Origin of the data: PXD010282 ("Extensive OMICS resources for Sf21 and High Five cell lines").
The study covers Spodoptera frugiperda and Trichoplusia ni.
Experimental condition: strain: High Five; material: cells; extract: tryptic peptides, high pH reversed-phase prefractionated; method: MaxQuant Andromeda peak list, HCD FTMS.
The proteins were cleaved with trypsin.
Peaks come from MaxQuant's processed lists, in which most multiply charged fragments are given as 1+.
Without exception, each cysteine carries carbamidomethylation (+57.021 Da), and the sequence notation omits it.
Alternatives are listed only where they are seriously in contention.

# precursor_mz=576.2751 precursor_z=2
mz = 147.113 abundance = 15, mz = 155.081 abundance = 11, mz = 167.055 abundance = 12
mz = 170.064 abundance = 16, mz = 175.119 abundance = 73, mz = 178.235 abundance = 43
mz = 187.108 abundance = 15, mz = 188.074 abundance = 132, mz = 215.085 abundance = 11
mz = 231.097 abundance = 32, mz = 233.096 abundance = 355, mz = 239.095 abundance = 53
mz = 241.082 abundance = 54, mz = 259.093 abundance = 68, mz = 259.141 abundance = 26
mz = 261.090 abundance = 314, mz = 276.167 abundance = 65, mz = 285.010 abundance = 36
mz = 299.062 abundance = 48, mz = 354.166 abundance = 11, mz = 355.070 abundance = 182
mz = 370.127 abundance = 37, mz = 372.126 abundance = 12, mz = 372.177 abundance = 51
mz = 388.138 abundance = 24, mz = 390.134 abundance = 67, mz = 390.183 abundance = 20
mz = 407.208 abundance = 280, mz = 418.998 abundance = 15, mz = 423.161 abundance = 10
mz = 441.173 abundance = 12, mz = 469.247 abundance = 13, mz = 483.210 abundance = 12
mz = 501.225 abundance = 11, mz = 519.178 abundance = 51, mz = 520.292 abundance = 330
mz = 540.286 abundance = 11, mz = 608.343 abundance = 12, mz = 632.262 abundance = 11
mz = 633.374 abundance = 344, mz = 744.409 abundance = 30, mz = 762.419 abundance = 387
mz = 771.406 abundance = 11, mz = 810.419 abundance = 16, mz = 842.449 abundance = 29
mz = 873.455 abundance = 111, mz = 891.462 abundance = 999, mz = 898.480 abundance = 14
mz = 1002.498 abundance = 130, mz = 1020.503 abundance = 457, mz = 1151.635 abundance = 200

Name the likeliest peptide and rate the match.
MEEELIMTR
Reliability: almost certain, 99%

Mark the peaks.
175.119	y1
231.097	internal EE-28
233.096	a2
241.082	internal EE-18
259.093	internal EE
259.141	y2-17
261.090	b2
276.167	y2
354.166	internal EEL-18
370.127	internal EEE-18
372.126	b3-18
372.177	internal EEL
388.138	internal EEE
390.134	b3
390.183	y3-17
407.208	y3
519.178	b4
520.292	y4
632.262	b5
633.374	y5
744.409	y6-18
762.419	y6
873.455	y7-18
891.462	y7
1002.498	y8-18
1020.503	y8